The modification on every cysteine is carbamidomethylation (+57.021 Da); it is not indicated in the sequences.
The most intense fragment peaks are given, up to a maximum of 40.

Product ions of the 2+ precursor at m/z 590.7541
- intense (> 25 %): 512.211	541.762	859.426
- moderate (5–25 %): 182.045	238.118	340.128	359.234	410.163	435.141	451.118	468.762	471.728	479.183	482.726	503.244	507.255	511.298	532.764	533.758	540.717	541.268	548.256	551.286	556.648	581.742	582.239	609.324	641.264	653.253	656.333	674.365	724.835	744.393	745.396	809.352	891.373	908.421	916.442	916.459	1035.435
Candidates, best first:
  S[+79.9663]PGDAGEQAIR (prob. 99%)
Mods: phosphorylation on S1 | Precursor error: +1.3 ppm | Explained intensity: 44% | Bond coverage: 5 of 10 | Protein match: Vinculin (VCL, P18206) | Protein's organism: Homo sapiens | Neutral mass: 1179.494 Da | Residues the ladder does not order: A5-Q8, A9-R11
Assigned peaks: 359.234 (y3), 744.393 (y7), 859.426 (y8), 916.442 (y9), 507.255 (y10²⁺), 656.333 (y6-NH3), 410.163 (b5-H3PO4), 908.421 (b10-H3PO4), 541.762 (precursor-H3PO4²⁺), 581.742 (precursor-H2O²⁺), 582.239 (precursor-NH3²⁺)

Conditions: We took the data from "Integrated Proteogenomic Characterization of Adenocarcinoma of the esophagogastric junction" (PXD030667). In terms of species, the sample is from Homo sapiens. The peptides result from digestion with trypsin. Instrument: autoflex.